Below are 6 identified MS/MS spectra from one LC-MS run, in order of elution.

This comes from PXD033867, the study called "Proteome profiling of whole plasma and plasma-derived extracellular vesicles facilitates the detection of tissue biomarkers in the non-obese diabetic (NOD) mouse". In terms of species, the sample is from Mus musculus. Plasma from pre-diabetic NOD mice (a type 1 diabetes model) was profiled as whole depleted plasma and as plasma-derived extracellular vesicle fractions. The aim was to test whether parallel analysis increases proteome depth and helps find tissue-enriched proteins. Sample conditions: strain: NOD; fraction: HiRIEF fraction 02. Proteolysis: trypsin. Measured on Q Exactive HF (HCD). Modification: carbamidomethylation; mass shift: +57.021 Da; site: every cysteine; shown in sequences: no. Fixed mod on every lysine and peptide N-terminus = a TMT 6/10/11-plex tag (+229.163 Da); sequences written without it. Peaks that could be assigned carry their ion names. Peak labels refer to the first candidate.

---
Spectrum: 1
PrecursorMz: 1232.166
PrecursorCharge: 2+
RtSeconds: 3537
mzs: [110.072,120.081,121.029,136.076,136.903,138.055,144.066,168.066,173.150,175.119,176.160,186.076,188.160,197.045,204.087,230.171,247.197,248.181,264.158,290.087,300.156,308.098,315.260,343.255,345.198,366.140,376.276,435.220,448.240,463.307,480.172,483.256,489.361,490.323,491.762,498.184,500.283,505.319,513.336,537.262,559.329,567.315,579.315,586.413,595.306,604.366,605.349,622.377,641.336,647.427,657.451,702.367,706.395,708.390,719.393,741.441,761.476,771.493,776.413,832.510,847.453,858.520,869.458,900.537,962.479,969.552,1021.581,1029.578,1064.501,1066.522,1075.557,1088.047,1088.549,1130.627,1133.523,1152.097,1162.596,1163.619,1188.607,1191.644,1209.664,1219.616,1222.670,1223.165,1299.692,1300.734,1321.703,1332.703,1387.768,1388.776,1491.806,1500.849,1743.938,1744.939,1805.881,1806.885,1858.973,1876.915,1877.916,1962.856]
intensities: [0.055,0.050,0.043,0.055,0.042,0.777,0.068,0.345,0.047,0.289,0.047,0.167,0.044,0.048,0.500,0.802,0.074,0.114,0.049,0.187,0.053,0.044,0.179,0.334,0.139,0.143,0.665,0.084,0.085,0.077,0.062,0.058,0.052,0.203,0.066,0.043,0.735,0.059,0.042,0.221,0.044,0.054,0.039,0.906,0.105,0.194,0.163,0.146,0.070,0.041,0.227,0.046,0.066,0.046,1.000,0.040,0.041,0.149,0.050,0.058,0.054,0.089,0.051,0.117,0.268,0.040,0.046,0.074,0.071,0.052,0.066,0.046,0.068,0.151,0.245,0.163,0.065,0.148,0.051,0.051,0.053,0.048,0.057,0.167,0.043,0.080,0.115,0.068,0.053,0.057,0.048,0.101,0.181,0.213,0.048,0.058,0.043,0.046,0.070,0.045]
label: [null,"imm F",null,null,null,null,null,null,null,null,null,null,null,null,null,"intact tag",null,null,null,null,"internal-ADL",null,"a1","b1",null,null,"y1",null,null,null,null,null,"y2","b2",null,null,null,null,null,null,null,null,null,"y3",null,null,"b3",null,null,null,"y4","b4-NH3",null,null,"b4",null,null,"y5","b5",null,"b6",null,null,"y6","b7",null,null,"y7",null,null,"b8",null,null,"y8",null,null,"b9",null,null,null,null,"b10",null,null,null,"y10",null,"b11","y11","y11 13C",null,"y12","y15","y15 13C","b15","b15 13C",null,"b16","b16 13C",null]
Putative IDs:
#1 IFN[Deamidated]NGADLSGITEENAPLK selected as M+1 - 0.90
Molecular formula: C103[13C]8H178N24[15N]2O36
Calculated monoisotopic mass: 2461.3106 Da
Order not fixed by the main ion series: none

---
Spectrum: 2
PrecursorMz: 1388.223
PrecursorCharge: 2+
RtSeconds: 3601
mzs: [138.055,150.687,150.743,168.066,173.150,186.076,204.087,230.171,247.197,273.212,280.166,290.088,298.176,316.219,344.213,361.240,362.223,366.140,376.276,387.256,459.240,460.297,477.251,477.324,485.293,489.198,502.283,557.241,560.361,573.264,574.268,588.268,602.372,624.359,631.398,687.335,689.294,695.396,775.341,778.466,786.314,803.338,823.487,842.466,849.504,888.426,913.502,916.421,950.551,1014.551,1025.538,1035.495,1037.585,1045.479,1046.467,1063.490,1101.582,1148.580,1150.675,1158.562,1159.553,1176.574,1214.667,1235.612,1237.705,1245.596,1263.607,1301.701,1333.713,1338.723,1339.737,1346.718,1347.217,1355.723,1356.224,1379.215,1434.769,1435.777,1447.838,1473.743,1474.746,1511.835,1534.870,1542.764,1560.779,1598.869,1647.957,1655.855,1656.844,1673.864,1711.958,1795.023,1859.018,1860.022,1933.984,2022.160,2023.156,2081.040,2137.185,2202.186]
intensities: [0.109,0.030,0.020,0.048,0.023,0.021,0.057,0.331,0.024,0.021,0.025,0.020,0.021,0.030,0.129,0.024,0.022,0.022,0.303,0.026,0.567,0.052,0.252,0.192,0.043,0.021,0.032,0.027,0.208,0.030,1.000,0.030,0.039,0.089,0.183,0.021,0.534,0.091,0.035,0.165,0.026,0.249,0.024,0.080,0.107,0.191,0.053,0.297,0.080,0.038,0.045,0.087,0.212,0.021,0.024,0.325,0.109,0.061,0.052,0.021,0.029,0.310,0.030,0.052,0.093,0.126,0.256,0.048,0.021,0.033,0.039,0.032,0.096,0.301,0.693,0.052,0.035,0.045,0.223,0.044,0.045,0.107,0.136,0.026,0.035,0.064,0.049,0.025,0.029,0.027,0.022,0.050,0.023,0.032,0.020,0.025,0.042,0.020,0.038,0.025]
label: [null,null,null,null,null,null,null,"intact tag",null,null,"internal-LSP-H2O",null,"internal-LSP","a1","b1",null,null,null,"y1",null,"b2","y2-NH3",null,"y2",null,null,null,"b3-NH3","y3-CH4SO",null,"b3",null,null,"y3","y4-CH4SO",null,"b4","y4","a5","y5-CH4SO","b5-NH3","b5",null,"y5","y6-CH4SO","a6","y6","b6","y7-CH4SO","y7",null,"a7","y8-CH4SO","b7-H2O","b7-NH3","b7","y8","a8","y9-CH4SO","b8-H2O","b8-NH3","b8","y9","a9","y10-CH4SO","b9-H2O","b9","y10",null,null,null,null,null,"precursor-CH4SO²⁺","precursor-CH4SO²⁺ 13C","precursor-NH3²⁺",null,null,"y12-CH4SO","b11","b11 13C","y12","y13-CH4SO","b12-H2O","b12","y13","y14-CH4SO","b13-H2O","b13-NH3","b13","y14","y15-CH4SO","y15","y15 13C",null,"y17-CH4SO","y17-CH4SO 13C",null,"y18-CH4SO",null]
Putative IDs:
#1 NDN[Deamidated]DNIFLSPLSISTAFAM[Oxidation]TK selected as M+1 - 0.90
Molecular formula: C117[13C]8H198N26[15N]2O40S
Calculated monoisotopic mass: 2773.4250 Da
Order not fixed by the main ion series: P10-L11

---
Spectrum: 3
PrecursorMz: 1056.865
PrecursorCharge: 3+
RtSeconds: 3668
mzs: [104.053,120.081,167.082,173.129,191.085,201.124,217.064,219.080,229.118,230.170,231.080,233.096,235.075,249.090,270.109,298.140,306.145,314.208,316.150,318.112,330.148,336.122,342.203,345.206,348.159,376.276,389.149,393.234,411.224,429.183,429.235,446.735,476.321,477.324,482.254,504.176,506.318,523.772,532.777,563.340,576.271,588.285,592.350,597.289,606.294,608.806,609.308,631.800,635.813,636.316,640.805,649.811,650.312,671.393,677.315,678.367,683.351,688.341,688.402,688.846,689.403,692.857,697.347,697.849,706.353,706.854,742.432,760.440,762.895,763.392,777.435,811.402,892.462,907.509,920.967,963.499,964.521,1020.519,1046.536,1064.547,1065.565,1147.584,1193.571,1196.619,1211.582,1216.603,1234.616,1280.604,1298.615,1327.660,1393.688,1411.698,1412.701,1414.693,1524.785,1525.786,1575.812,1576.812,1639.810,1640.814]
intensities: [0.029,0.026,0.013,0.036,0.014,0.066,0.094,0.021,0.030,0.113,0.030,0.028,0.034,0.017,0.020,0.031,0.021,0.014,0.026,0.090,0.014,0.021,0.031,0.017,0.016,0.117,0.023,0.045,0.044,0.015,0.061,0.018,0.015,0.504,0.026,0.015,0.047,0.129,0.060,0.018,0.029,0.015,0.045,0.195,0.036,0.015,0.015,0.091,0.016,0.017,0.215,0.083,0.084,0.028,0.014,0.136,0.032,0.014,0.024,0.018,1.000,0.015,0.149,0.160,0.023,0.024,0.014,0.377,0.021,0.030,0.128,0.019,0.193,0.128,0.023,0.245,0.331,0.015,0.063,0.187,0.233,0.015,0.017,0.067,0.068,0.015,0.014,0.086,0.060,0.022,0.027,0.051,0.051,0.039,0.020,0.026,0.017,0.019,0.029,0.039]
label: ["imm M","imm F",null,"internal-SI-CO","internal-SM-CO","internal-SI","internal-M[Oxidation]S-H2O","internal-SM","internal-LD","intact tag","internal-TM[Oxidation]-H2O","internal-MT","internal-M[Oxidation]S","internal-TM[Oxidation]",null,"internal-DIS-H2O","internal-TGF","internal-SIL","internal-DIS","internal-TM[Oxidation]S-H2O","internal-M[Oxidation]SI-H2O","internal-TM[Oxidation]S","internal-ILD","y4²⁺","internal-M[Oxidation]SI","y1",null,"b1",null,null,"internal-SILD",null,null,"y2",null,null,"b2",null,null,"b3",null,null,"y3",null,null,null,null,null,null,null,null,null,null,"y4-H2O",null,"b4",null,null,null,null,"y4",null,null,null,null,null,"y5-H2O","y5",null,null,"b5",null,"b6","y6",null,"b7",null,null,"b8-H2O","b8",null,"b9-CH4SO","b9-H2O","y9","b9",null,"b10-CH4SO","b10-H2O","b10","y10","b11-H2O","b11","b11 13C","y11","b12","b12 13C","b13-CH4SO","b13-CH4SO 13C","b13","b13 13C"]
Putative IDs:
#1 YLGDVDATM[Oxidation]SILDISMMTGFAPDTK selected as M+2 - 0.99
Molecular formula: C133[13C]8H226N28[15N]2O45S3
Calculated monoisotopic mass: 3165.5690 Da
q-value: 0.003
Order not fixed by the main ion series: M17-G19

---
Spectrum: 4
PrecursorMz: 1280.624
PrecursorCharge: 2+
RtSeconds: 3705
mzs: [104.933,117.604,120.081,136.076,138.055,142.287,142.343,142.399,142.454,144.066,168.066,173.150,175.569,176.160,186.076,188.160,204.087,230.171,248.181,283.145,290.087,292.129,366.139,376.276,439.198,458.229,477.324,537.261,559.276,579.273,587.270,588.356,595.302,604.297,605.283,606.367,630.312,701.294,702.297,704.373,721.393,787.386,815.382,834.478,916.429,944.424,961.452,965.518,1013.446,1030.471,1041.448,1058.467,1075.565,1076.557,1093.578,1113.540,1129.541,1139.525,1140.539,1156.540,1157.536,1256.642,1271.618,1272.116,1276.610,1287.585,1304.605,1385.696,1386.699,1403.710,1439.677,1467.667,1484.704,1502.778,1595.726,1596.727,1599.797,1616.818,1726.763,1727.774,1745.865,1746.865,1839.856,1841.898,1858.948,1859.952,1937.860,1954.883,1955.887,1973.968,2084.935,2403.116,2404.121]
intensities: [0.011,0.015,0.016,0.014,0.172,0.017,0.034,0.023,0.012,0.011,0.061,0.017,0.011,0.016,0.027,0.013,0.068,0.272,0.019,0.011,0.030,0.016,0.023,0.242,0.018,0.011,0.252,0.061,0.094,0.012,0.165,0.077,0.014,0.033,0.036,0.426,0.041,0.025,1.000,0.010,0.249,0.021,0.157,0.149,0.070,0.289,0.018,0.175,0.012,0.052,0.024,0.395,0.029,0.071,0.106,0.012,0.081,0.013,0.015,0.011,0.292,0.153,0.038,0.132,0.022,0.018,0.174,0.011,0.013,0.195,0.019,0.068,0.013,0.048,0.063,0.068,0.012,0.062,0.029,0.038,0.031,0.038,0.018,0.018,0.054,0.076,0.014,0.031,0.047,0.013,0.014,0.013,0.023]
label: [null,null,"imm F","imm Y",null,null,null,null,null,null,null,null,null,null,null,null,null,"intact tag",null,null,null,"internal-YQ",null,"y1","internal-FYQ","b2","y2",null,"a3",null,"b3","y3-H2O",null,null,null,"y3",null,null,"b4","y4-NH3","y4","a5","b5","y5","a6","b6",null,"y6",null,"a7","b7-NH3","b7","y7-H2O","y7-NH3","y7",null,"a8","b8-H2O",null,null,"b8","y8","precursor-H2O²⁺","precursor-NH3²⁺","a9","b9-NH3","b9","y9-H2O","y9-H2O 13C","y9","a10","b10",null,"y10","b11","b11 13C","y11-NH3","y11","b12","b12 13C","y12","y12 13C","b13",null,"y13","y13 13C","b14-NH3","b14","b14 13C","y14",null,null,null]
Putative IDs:
#1 D[Dehydrated]MEDLENVFYQMIDETK - 0.85
#2 other - 0.15
Molecular formula: C107[13C]8H176N22[15N]2O37S2
Calculated monoisotopic mass: 2559.2279 Da
Order not fixed by the main ion series: D1-M2

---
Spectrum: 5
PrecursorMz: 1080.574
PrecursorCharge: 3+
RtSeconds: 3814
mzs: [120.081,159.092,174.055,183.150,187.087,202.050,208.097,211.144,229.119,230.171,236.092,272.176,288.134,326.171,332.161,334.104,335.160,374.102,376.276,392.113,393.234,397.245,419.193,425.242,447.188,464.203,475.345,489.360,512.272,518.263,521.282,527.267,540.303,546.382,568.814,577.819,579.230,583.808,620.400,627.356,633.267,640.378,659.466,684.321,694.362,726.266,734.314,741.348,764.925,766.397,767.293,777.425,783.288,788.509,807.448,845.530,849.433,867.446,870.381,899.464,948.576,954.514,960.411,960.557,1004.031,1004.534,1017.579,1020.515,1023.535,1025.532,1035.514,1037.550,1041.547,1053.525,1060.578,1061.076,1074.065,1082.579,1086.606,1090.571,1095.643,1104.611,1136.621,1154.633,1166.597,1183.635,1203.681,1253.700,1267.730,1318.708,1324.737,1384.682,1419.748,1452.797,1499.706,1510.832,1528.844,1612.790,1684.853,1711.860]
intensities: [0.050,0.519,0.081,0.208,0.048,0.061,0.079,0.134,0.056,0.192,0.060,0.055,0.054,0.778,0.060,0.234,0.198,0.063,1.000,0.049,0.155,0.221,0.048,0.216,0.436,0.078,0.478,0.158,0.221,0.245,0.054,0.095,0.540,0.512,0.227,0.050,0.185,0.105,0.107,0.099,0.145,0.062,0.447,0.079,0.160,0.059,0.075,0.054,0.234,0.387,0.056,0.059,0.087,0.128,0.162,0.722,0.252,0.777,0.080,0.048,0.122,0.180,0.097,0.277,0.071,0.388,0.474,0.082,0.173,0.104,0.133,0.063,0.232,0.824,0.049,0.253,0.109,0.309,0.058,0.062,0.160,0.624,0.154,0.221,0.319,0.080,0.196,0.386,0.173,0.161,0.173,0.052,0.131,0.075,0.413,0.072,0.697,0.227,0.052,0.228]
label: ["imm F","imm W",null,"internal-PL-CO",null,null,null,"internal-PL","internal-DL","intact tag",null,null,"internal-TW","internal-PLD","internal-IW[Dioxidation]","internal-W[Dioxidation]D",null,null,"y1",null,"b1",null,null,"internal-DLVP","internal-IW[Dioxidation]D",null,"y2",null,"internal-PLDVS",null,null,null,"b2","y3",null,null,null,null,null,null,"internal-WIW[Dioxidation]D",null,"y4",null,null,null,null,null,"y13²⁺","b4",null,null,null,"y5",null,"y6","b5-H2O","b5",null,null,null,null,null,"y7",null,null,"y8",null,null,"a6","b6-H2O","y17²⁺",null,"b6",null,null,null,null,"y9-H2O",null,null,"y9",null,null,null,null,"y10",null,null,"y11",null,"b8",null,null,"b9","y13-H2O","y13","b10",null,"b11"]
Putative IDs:
#1 YFPETWIW[Dioxidation]DLVPLDVSGDGELAVK - 0.90
Molecular formula: C147[13C]8H229N29[15N]2O44
Calculated monoisotopic mass: 3238.6844 Da
Order not fixed by the main ion series: P3-E4, P12-L13

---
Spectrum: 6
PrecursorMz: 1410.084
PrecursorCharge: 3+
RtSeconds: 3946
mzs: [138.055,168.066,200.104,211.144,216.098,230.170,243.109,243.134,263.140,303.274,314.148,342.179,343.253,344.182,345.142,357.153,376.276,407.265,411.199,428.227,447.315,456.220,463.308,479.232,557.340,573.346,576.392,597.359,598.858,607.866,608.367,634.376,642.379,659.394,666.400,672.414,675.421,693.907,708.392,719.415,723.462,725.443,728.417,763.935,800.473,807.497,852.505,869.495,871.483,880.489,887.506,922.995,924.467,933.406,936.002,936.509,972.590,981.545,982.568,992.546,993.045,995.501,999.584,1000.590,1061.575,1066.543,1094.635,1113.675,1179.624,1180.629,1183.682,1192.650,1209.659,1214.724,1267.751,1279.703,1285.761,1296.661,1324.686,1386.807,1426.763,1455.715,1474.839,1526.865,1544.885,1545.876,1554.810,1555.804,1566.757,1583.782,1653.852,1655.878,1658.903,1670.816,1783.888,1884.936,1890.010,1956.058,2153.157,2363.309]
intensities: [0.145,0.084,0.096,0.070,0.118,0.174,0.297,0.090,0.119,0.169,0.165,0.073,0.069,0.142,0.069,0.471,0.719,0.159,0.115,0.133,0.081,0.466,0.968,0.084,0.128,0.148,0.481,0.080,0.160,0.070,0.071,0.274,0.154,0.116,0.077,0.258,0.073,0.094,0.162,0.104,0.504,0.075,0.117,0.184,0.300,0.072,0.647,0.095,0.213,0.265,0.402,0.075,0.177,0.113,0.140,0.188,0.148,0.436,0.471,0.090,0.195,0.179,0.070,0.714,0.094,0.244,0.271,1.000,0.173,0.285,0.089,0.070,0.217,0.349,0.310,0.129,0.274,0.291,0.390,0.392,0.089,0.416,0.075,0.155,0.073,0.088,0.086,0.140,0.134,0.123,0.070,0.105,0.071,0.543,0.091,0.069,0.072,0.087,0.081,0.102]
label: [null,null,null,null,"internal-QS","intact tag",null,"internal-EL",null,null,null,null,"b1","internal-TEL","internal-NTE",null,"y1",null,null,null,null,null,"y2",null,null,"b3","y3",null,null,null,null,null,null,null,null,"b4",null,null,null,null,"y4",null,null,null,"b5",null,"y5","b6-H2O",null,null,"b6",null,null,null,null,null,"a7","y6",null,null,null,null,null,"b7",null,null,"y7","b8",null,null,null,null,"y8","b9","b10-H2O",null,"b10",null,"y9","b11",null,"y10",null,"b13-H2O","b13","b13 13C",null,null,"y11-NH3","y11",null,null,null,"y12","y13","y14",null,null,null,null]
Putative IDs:
#1 LTEVQSIITATSANTELVLETLSQMDDLEEFLSK selected as M+1 - 0.98
Molecular formula: C179[13C]8H310N40[15N]2O65S
Calculated monoisotopic mass: 4226.2173 Da
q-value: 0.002
Order not fixed by the main ion series: T2-E3, S12-A13, N14-E20